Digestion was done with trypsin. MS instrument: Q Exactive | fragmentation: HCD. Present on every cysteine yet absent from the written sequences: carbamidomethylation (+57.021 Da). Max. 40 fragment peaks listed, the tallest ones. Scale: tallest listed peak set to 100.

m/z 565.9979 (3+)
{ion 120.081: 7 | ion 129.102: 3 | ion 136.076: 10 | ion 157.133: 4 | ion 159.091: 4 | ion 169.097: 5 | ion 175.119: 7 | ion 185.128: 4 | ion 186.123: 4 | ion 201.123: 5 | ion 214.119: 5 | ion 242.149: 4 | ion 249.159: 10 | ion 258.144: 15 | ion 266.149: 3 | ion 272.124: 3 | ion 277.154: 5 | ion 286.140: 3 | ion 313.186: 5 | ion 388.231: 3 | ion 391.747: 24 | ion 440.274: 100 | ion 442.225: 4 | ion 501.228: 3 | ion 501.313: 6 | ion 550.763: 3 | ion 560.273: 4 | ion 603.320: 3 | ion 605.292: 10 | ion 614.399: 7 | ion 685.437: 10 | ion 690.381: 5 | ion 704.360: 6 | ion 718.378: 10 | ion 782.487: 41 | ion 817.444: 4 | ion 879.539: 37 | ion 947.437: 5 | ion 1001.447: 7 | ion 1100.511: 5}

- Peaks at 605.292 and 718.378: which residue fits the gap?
  Spacing 113.086 -> leucine or isoleucine (L/I), residue mass 113.084.

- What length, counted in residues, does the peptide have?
  Its length is 16 residues.

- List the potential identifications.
  YIAEAGLVPPALLNVR
P(correct): 0.99
Other possibilities: -

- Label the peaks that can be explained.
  {"Imm-Y": 136.076, "internal IA-CO": 157.133, "internal PA": 169.097, "y1": 175.119, "internal IA": 185.128, "internal NV-CO": 186.123, "internal NV": 214.119, "internal AGL": 242.149, "a2": 249.159, "internal PPA": 266.149, "internal AEA": 272.124, "b2": 277.154, "y3": 388.231, "y7++": 391.747, "y8++": 440.274, "y4": 501.313, "b6": 605.292, "y5": 614.399, "y6": 685.437, "a7": 690.381, "b7": 718.378, "y7": 782.487, "b8": 817.444, "y8": 879.539}